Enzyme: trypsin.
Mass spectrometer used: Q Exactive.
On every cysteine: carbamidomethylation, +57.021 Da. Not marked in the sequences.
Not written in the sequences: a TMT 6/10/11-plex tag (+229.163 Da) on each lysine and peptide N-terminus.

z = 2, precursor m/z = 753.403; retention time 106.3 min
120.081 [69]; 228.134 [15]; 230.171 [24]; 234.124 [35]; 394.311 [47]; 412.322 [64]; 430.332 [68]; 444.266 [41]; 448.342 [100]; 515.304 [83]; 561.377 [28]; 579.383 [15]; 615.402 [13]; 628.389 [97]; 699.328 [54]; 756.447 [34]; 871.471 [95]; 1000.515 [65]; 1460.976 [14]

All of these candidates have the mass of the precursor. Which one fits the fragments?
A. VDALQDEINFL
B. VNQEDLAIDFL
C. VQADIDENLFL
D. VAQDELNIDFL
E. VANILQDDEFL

A

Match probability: 99%
What each peak is: 628.389 b4; 871.471 b6; 515.304 b3; 120.081 imm. F; 1000.515 b7; 444.266 b2; 756.447 b5; 230.171 intact tag; 228.134 internal IN